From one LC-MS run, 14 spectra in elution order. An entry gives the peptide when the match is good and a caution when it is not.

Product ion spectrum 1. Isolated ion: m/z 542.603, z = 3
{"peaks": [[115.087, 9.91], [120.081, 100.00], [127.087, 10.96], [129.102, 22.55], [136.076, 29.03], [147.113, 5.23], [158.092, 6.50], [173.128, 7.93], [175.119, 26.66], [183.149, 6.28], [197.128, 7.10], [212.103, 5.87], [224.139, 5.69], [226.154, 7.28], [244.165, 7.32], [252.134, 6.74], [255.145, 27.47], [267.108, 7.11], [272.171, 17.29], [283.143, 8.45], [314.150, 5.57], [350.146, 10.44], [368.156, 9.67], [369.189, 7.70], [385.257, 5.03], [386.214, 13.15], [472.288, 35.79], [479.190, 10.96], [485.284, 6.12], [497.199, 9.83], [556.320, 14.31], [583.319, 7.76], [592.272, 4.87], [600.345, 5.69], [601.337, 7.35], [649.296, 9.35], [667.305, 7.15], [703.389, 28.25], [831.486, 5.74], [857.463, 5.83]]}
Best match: ETHELGPN(deam)FQSLPR
Assignment confidence: moderate, 80%
Competing matches: ETHELGPNFQ(deam)SLPR, very low, 15%
Marked peaks (first sequence): 175.119 -> y1; 272.171 -> y2; 385.257 -> y3; 472.288 -> y4; 600.345 -> y5; 368.156 -> b3; 497.199 -> b4; 667.305 -> b6; 158.092 -> y1-NH3; 255.145 -> y2-NH3; 583.319 -> y5-NH3; 350.146 -> b3-H2O; 479.190 -> b4-H2O; 592.272 -> b5-H2O; 649.296 -> b6-H2O; 267.108 -> internal-HE; 120.081 -> imm F

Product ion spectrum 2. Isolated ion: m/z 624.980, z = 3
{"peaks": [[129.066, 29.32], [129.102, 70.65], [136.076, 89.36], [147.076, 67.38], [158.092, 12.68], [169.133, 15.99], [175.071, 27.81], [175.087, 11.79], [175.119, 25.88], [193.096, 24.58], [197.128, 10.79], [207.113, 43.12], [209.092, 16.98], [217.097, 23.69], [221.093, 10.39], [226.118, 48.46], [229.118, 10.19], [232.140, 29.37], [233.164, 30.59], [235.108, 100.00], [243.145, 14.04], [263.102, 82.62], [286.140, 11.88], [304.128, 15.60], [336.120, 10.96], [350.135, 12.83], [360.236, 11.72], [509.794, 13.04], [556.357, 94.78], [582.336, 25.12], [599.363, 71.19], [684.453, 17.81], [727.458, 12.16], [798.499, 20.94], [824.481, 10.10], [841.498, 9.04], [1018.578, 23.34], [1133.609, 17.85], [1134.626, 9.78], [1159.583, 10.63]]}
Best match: not identified

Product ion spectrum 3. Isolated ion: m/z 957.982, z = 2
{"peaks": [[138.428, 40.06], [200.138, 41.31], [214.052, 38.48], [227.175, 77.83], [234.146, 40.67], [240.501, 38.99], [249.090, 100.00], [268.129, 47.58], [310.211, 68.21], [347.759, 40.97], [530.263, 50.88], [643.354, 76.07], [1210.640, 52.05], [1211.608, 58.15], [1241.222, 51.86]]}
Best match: TM(ox)TEIIPGLQGDIPGNSR
Assignment confidence: low, 55%
Competing matches: n/a
Marked peaks: 530.263 -> y5; 643.354 -> y6; 1210.640 -> y12; 249.090 -> b2

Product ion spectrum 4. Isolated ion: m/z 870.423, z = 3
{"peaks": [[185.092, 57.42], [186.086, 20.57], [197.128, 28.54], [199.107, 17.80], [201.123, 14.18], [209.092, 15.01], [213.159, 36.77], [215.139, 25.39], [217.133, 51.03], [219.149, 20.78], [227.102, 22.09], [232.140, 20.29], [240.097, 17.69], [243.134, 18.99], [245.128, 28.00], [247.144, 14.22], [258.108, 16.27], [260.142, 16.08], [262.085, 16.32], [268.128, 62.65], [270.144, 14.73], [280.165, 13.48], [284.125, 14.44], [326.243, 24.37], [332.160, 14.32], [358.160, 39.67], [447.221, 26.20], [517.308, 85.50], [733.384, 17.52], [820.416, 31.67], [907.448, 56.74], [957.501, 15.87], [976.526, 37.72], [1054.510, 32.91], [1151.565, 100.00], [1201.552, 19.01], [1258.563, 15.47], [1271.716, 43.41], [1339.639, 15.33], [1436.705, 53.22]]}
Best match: ANSTSC(pam)IQPSIPSTPFSSTDATLGR
Assignment confidence: very low, 35%
Competing matches: n/a
Marked peaks: 232.140 -> y2; 517.308 -> y5; 733.384 -> y7; 820.416 -> y8; 907.448 -> y9; 1054.510 -> y10; 1151.565 -> y11; 1339.639 -> y13; 1436.705 -> y14; 186.086 -> b2; 245.128 -> a3; 332.160 -> internal-PFS

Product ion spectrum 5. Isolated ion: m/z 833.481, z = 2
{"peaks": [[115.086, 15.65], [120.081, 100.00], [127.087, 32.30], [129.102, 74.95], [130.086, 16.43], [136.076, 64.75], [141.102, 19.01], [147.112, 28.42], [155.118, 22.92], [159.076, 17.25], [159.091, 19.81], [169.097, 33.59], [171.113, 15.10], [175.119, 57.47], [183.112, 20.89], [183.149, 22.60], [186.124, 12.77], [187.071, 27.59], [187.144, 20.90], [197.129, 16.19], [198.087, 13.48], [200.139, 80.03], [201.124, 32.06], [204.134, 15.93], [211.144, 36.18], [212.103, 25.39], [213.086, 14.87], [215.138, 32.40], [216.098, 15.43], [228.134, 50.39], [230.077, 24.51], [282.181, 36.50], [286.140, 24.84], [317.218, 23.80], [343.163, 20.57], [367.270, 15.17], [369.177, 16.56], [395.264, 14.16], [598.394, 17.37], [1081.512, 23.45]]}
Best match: (cam)-AVDNVNTIIAPALIGK
Assignment confidence: very low, 35%
Competing matches: n/a
Marked peaks: 147.112 -> y1; 204.134 -> y2; 317.218 -> y3; 598.394 -> y6; 228.134 -> b2; 343.163 -> b3; 129.102 -> y1-H2O; 130.086 -> y1-NH3; 186.124 -> y2-H2O; 200.139 -> a2; 282.181 -> internal-IAP; 395.264 -> internal-IIAP

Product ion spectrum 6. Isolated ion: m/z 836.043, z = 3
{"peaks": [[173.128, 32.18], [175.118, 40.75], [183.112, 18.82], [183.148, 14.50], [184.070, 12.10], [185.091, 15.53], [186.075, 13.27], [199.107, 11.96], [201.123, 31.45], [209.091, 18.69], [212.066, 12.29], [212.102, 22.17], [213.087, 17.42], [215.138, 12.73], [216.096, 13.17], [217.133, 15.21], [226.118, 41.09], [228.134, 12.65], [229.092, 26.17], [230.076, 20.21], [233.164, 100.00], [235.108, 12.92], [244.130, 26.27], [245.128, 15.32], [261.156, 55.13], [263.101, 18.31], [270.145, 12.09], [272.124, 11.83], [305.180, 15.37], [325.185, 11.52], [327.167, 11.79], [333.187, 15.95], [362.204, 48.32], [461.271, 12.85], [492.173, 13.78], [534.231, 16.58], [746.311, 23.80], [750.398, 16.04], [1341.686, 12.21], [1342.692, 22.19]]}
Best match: IFDNDPDFRDDYGWTSTVTNK
Assignment confidence: high, 85%
Competing matches: n/a
Modified residues: none
Marked peaks: 362.204 -> y3; 461.271 -> y4; 750.398 -> y7; 261.156 -> b2; 244.130 -> y2-NH3; 233.164 -> a2; 492.173 -> internal-FDND; 534.231 -> internal-DFRD; 746.311 -> internal-PDFRDD

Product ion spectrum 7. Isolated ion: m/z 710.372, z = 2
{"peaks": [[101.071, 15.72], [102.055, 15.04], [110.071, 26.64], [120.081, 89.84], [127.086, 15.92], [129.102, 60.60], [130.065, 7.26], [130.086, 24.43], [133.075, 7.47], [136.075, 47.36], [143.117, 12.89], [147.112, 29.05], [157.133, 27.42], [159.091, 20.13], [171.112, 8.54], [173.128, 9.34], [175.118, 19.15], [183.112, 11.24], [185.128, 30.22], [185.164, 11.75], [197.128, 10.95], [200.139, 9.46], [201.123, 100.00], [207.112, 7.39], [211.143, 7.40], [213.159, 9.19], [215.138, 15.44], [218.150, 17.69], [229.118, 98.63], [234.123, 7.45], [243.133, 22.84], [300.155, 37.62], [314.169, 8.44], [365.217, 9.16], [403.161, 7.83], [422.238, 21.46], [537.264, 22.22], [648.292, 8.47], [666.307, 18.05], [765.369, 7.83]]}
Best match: DLALELVEN(deam)GFAK
Assignment confidence: very high, 99%
Competing matches: n/a
Modified residues: deamidation on N9
Marked peaks: 147.112 -> y1; 218.150 -> y2; 365.217 -> y3; 422.238 -> y4; 537.264 -> y5; 666.307 -> y6; 765.369 -> y7; 229.118 -> b2; 300.155 -> b3; 129.102 -> y1-H2O; 130.086 -> y1-NH3; 200.139 -> y2-H2O; 648.292 -> y6-H2O; 201.123 -> a2; 157.133 -> internal-LA-CO; 185.128 -> internal-LA; 185.164 -> internal-LV-CO; 213.159 -> internal-LV; 215.138 -> internal-LE-CO; 243.133 -> internal-LE; 314.169 -> internal-ALE; 102.055 -> imm E; 120.081 -> imm F

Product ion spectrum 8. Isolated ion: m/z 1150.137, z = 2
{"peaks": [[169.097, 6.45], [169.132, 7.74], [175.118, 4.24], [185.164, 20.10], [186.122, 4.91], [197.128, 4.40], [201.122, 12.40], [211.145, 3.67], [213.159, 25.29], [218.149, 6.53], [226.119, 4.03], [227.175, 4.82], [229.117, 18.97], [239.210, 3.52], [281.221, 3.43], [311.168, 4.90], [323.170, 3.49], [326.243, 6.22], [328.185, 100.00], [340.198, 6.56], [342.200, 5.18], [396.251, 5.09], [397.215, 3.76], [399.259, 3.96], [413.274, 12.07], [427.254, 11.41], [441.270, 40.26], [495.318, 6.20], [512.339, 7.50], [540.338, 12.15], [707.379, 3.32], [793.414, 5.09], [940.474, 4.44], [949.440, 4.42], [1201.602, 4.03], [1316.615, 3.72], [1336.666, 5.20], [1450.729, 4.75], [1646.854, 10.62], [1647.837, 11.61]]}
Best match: LVDLVIPVNGPGK(cam)FEAFDLAK
Assignment confidence: moderate, 70%
Competing matches: n/a
Marked peaks: 218.149 -> y2; 793.414 -> y7; 940.474 -> y8; 1450.729 -> y13; 1646.854 -> y15; 213.159 -> b2; 328.185 -> b3; 441.270 -> b4; 540.338 -> b5; 201.122 -> y2-NH3; 185.164 -> a2; 413.274 -> a4; 512.339 -> a5; 169.132 -> internal-PV-CO; 197.128 -> internal-PV; 211.145 -> internal-IP; 229.117 -> internal-DL; 311.168 -> internal-PVN; 326.243 -> internal-LVI; 340.198 -> internal-PGK(cam); 397.215 -> internal-GPGK(cam); 427.254 -> internal-VDLV

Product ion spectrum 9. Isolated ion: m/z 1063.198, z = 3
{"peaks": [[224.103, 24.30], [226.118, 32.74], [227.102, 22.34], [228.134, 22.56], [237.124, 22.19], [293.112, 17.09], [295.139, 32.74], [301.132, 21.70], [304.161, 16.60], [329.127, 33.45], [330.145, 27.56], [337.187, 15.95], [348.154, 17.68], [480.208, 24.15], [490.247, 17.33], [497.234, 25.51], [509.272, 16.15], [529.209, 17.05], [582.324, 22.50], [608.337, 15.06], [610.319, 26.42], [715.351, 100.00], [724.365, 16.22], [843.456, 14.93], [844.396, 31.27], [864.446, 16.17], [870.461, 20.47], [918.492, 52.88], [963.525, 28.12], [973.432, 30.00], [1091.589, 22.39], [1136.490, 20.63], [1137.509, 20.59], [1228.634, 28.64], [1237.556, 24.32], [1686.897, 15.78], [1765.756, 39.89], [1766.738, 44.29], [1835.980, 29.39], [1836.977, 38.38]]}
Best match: WGSN(deam)AFDNM(ox)LVVPPGSGIVHQVNLEYLGR with an M+1 precursor
Assignment confidence: very low, 25%
Competing matches: WGSNAFDN(deam)M(ox)LVVPPGSGIVHQVNLEYLGR with an M+1 precursor, very low, 15%; WGSNAFDNM(ox)LVVPPGSGIVHQVNLEYLGR with an M+2 precursor, very low, 10%; W(ox)GSNAFDNMLVVPPGSGIVHQVNLEYLGR with an M+2 precursor, very low, 5%
Marked peaks (first sequence): 864.446 -> y7; 963.525 -> y8; 1091.589 -> y9; 1228.634 -> y10; 1835.980 -> y17; 918.492 -> y17^2; 1836.977 -> y17 isotope

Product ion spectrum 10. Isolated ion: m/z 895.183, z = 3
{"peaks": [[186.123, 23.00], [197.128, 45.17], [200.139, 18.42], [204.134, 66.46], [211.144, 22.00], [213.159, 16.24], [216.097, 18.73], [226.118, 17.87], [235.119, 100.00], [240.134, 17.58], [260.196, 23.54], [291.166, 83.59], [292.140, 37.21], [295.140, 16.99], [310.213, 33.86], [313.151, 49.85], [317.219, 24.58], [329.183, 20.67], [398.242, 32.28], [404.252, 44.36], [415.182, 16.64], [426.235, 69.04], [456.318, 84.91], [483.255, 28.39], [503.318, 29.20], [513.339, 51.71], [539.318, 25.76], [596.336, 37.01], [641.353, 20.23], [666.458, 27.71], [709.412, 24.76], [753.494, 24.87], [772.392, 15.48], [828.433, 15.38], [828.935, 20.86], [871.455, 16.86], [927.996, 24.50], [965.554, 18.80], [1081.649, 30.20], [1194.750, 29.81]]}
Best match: unknown

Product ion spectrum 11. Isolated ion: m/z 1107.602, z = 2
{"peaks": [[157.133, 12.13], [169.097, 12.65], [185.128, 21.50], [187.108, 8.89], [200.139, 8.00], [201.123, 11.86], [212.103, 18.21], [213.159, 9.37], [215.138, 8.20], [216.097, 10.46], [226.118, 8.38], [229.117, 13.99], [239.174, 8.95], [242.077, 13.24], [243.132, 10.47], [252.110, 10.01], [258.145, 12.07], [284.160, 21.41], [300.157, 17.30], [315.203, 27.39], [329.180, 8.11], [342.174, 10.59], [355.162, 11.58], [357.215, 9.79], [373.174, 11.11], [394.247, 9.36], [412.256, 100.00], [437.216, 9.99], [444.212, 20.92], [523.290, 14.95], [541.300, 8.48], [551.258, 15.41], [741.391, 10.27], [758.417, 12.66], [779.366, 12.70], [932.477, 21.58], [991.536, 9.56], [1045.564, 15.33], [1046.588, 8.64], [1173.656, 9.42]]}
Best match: ALDSGIVAQAALDVFTVEPPAK with an M+2 precursor
Assignment confidence: high, 90%
Competing matches: n/a
Modified residues: none
Marked peaks: 315.203 -> y3; 412.256 -> y4; 541.300 -> y5; 185.128 -> b2; 300.157 -> b3; 444.212 -> b5; 200.139 -> y2-H2O; 201.123 -> y2-NH3; 394.247 -> y4-H2O; 523.290 -> y5-H2O; 157.133 -> a2; 258.145 -> internal-SGI; 357.215 -> internal-SGIV; 373.174 -> internal-LDSG

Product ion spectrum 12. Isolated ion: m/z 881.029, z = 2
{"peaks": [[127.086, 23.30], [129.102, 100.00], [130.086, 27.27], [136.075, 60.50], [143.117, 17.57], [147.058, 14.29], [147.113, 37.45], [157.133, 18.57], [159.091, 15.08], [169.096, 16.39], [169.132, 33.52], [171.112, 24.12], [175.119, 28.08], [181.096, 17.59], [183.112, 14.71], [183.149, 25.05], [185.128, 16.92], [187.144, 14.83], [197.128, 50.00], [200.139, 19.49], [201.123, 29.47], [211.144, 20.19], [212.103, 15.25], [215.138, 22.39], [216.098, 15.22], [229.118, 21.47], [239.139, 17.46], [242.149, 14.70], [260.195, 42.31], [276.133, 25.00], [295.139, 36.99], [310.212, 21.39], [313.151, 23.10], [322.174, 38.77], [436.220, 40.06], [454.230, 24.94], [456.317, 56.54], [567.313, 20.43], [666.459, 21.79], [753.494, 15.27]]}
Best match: (fo)-LPTNILSQISPLPVLK
Assignment confidence: high, 90%
Competing matches: n/a
Modified residues: formylation on the N-terminus
Marked peaks: 147.113 -> y1; 260.195 -> y2; 456.317 -> y4; 666.459 -> y6; 753.494 -> y7; 239.139 -> b2; 454.230 -> b4; 567.313 -> b5; 129.102 -> y1-H2O; 130.086 -> y1-NH3; 322.174 -> b3-H2O; 436.220 -> b4-H2O; 211.144 -> a2; 295.139 -> internal-PTN-H2O; 310.212 -> internal-LPV; 313.151 -> internal-PTN

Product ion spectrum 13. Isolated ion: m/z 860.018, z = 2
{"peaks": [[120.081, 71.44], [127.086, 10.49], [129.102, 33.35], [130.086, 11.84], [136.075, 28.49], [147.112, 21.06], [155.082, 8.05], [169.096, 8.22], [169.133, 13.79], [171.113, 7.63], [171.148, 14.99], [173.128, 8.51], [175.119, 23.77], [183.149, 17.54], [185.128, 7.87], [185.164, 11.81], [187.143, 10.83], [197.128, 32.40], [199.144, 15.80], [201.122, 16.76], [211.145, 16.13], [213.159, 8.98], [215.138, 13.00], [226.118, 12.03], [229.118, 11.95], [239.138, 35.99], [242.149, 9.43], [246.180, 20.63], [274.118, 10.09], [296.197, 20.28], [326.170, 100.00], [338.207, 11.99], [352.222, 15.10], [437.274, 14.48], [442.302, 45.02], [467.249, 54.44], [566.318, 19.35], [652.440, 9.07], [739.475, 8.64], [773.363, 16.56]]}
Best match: (fo)-LPLDVISTLSPLPVVK
Assignment confidence: low, 45%
Competing matches: (fo)-LPLDVISTISPLPVVK, low, 45%
Marked peaks (first sequence): 147.112 -> y1; 246.180 -> y2; 442.302 -> y4; 652.440 -> y6; 739.475 -> y7; 239.138 -> b2; 352.222 -> b3; 467.249 -> b4; 566.318 -> b5; 129.102 -> y1-H2O; 130.086 -> y1-NH3; 211.145 -> a2; 296.197 -> internal-PVV; 326.170 -> internal-PLD

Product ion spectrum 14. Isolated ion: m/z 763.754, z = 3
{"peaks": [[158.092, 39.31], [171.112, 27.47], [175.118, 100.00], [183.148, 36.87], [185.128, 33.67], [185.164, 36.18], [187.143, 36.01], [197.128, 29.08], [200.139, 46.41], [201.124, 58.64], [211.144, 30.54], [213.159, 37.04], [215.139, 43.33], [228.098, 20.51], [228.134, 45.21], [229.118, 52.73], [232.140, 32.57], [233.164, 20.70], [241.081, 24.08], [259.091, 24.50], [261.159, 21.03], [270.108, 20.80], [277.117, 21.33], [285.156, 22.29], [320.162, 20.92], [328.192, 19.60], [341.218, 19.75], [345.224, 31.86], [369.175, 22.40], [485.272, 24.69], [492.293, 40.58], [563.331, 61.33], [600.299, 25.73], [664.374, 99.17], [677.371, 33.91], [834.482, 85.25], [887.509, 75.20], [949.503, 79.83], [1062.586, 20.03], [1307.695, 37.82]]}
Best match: GVIDSGINIIGSTLDGLTAFLGR
Assignment confidence: high, 90%
Competing matches: n/a
Modified residues: none
Marked peaks: 175.118 -> y1; 232.140 -> y2; 345.224 -> y3; 492.293 -> y4; 563.331 -> y5; 664.374 -> y6; 834.482 -> y8; 949.503 -> y9; 1062.586 -> y10; 1307.695 -> y13; 158.092 -> y1-NH3; 328.192 -> y3-NH3; 171.112 -> internal-GI; 185.164 -> internal-VI-CO; 187.143 -> internal-TL-CO; 197.128 -> internal-TL-H2O; 200.139 -> internal-IN-CO; 201.124 -> internal-ID-CO; 213.159 -> internal-VI; 215.139 -> internal-TL; 228.134 -> internal-IN; 229.118 -> internal-ID; 233.164 -> internal-FL-CO; 261.159 -> internal-FL; 285.156 -> internal-GIN; 320.162 -> internal-TAF; 341.218 -> internal-INI

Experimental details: Proteins were subjected to digestion with trypsin. Fragmentation: HCD.